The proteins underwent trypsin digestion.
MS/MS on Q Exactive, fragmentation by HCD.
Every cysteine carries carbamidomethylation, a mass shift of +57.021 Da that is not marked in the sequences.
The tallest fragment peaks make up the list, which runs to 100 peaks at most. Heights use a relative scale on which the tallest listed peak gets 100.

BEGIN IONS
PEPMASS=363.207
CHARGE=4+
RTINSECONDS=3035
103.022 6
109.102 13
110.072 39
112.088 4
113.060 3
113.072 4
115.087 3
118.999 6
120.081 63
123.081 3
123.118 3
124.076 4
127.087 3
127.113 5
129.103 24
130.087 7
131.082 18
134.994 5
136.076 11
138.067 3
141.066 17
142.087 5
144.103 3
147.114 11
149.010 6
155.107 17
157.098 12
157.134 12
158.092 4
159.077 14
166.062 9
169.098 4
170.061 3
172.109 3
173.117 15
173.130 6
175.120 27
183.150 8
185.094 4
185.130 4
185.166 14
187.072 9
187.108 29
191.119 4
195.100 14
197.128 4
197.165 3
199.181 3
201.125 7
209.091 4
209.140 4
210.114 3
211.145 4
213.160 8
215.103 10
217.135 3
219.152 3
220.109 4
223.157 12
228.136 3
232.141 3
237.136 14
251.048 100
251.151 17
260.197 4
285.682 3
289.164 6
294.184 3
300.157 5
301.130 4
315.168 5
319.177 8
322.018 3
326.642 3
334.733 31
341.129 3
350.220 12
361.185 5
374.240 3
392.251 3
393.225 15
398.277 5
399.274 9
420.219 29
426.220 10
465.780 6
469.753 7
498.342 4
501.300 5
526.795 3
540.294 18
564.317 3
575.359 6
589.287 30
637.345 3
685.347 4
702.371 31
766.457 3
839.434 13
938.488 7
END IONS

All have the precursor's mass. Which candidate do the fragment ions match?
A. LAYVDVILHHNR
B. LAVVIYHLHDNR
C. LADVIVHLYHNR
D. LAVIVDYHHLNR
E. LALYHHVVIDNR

C, i.e. LADVIVHLYHNR. Matched b and y ions stand at 4 for A, 3 for B, 10 for C, 5 for D and 3 for E.

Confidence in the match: 0.99
Interpreted peaks: 110.072 is imm H, 702.371 is y(5), 589.287 is y(4), 420.219 is y(6)++, 175.120 is y(1), 839.434 is y(6), 350.220 is int. IVH, 157.134 is a(2), 136.076 is imm Y, 426.220 is y(3), 469.753 is y(7)++, 289.164 is y(2), 300.157 is b(3), 185.130 is b(2), 112.088 is imm R-NH3, 158.092 is y(1)-NH3, 685.347 is y(5)-NH3